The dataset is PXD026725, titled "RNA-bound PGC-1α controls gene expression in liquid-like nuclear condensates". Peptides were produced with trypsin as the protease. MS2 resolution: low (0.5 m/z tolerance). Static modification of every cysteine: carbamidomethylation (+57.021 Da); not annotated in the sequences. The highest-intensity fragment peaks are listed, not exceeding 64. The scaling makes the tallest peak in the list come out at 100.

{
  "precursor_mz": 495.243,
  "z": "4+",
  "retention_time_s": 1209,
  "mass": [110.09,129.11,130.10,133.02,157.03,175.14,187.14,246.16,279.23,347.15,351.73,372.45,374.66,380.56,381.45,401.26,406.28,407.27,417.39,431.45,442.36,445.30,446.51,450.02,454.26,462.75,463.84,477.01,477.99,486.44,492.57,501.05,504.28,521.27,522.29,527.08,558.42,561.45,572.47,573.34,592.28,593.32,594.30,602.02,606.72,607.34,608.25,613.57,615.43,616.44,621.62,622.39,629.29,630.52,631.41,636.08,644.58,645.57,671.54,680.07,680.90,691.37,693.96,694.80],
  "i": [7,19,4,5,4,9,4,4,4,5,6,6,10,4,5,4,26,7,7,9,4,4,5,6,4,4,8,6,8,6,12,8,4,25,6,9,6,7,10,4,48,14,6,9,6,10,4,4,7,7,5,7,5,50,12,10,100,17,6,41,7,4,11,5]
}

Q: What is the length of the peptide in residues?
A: 17 residues.

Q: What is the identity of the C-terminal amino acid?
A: It is arginine (R).

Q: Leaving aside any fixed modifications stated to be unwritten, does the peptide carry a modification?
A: None to report.

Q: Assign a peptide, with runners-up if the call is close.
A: RKYRPPQGCSGVADCAR
Match probability: 0.99

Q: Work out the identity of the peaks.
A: 129.11 = a1 | 175.14 = y1 | 246.16 = y2 | 374.66 = y7++ | 406.28 = y3 | 407.27 = y3 iso1 | 492.57 = b8++ | 521.27 = y4 | 522.29 = y4 iso1 | 527.08 = y10++ | 572.47 = b9++ | 592.28 = y5 | 593.32 = y5 iso1 | 602.02 = b16+++ or y16-H2O+++ | 630.52 = y12-H2O++ | 644.58 = b11++ | 691.37 = y6 | 693.96 = b12++